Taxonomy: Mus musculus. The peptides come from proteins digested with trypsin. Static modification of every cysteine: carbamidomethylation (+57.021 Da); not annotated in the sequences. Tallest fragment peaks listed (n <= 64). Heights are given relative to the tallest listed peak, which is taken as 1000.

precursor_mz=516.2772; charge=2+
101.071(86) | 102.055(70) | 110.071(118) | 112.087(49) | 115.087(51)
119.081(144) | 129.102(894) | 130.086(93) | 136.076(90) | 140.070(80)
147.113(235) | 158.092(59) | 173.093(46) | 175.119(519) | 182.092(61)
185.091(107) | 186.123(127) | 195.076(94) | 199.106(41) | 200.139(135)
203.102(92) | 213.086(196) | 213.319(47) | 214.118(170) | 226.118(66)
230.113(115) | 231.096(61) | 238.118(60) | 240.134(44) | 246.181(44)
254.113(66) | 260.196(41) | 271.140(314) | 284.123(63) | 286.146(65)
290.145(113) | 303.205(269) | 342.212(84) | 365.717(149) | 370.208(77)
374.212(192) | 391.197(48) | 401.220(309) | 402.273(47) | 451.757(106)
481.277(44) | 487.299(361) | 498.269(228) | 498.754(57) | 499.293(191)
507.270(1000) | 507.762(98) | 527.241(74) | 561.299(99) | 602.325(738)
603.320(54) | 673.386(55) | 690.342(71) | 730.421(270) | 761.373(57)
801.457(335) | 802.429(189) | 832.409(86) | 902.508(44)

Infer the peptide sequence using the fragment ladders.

Precursor record: m/z 516.2772 | charge 2+ | neutral mass 1030.540 Da.

Reading the y ions from the C-terminus, with water plus a proton (19.018) as the start:
y1 175.119: +156.101 = R
y3 374.212: +199.093 = a mass that would fit A + Q
y4 487.299: +113.087 = L/I
y5 602.325: +115.026 = D
y6 730.421: +128.096 = K
y7 801.457: +71.036 = A
y8 902.508: +101.051 = T
The last y ion falls 129.04 short of MH+, which corresponds to E

Combined: ETAKDL[199.093 Da]R. These steps give only the mass of each gap. Read L as L or I.

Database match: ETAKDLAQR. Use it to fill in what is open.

199.093: AQ, 199.096 by calculation
Total: 1030.541 Da calculated, 1030.540 Da from the precursor.

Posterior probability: 99%
Annotation: 101.071 is Imm-Q, 102.055 is a1, 112.087 is Imm-R-NH3, 158.092 is y1-NH3, 173.093 is internal TA, 175.119 is y1, 200.139 is internal AK, 203.102 is a2, 213.086 is b2-H2O, 231.096 is b2, 284.123 is b3-H2O, 365.717 is y6++, 374.212 is y3, 451.757 is y8++, 487.299 is y4, 507.270 is precursor-H2O++, 507.762 is precursor-NH3++, 527.241 is b5-H2O, 602.325 is y5, 730.421 is y6, 801.457 is y7, 902.508 is y8